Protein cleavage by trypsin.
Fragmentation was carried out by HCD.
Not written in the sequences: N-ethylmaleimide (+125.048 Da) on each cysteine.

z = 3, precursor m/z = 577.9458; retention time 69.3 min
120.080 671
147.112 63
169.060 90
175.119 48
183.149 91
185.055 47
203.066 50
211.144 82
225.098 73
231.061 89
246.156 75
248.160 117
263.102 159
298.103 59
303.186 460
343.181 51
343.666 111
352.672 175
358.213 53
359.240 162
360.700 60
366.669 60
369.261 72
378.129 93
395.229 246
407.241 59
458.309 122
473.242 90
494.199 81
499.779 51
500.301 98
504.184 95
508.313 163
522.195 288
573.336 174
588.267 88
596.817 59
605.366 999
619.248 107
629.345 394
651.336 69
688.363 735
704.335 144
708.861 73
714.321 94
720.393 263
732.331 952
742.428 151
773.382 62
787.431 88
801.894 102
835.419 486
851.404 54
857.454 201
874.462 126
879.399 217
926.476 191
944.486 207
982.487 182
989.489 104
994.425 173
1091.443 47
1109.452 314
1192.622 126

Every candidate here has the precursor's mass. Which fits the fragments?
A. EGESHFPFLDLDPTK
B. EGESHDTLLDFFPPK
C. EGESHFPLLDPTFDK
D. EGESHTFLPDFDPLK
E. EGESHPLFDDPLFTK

It is E, EGESHPLFDDPLFTK. Totals of matched b and y ions: 8 for A, 6 for B, 7 for C, 6 for D and 15 for E.

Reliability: 99%
Fragment annotation:
y_1	147.112
y_2	248.160
y_3	395.229
y_4	508.313
y_5	605.366
y_5^2+	303.186
y_6	720.393
y_6^2+	360.700
y_7	835.419
y_8	982.487
y_10	1192.622
y_10^2+	596.817
y_12^2+	708.861
y_13^2+	773.382
y_14^2+	801.894
b_2-H2O	169.060
b_3-H2O	298.103
b_5-H2O	522.195
b_6-H2O	619.248
b_7-H2O	732.331
b_7-H2O^2+	366.669
b_8-H2O	879.399
b_9-H2O	994.425
b_10-H2O	1109.452
PL-CO internal	183.149
DD-CO internal	203.066
PL internal	211.144
SH internal	225.098
DD internal	231.061
FD internal	263.102
PLF internal	358.213
FDD internal	378.129
PLFD internal	473.242
PLFDD internal	588.267
imm F	120.080
Likely interfering peptide: RVIMELDSVDDVIAR (3+, m/z 577.64): y_1 175.119, y_2 246.156, y_3 359.240, b_3 369.261, y_4 458.309, b_4 500.301, y_5 573.336, b_5 629.345, y_6 688.363, b_6 742.428, y_7 787.431, b_7 857.454, y_8 874.462, b_8 944.486, y_9 989.489